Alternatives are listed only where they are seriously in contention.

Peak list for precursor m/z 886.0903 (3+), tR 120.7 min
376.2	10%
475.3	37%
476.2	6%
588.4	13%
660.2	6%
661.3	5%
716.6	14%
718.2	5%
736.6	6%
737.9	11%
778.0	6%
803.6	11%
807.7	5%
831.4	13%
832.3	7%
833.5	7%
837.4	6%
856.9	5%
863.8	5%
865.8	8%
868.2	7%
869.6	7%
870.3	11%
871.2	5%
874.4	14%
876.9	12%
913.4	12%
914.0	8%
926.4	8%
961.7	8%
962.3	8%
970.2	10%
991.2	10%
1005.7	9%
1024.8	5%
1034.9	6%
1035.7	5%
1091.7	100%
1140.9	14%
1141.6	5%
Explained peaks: y1 376.2 | y2 475.3 | y3 588.4 | y4 716.6 | y13++ 833.5 | y14++ 913.4 | y15++ 970.2 | y16++ 1005.7 | b7 718.2 | b8 831.4 | b9 991.2 | b14++ 778.0 | b19++ 1034.9 | b20++ 1091.7 | b21++ 1140.9 | b17-H2O++ 926.4 | y2 isotope 476.2 | b8 isotope 832.3
Peptide call: TDDDAEAIC(+57.02)SMC(+57.02)NALTTAQIVK(+229.16) - 90%
Elemental formula: C105[13C]4H183N28[15N]O41S3 | Monoisotopic mass: 2655.2393 Da | Mass error: +3.7 ppm | Bonds covered: 9 of 21 | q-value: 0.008 | Stretches of unproven order: T1-E6, S10-A14, L15-A18

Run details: Organisms in this study: Homo sapiens and Mus musculus. The sample: material: hippocampus; tmt channels: Ubqln2 knockout and wild type littermates mixed; method: TMT10-plex SPS-MS3, Orbitrap Fusion; fraction: 1. Proteolysis: trypsin. Fragmentation technique: CID. Low-resolution MS/MS; allow 0.5 m/z on fragment masses.